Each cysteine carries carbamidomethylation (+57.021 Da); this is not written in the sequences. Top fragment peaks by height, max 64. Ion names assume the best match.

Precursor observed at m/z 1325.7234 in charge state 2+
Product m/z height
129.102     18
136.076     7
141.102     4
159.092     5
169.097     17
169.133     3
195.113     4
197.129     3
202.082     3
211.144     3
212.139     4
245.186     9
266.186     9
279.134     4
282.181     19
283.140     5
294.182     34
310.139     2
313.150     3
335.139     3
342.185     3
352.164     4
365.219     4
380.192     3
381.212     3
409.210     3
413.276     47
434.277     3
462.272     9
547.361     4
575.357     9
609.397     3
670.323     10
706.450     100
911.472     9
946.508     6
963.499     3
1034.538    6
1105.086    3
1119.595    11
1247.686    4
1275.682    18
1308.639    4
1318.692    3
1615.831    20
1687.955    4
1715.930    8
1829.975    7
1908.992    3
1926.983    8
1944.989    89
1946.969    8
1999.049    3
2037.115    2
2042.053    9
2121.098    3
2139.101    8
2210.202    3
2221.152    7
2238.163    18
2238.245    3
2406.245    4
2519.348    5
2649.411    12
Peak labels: y2 (245.186); y4 (413.276); y6 (609.397); y7 (706.450); b2 (202.082); b9 (911.472); b13 (1275.682); b17 (1715.930); b18 (1829.975); b19 (1944.989); b20 (2042.053); b21 (2139.101); b22 (2238.163); b22²⁺ (1119.595); b24 (2406.245); b25 (2519.348); b3-NH3 (313.150); b19-H2O (1926.983); b21-H2O (2121.098); b22-NH3 (2221.152); a13 (1247.686); int(PA-CO) (141.102); int(PA) (169.097); int(VP-CO) (169.133); int(PP) (195.113); int(VP) (197.129); int(PI) (211.144); int(PAL) (282.181); int(PPV) (294.182); int(DPP) (310.139); int(PIM) (342.185); int(PPAV) (365.219); int(DPPV) (409.210); int(PPAVP) (462.272); int(PPAVPI) (575.357); int(PIMVND) (670.323)
Call: NSKPEAGARPPAVPIMVNDPPVPALL (highly likely, 90%)
Monoisotopic mass: 2649.4312 Da; Explained intensity: 77%; Bonds covered: 11 of 25; Protein's organism: Mus musculus; Observed mass: 2649.432 Da

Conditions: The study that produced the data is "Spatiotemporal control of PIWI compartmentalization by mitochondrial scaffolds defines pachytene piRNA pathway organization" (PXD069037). Species: Mus musculus. The sample: material: testis; genotype: wild type; time: adult; extract: immunoprecipitate. Protease for the digest: trypsin. Instrument for these spectra: Q Exactive. Peaks come from MaxQuant's processed lists, in which most multiply charged fragments are given as 1+.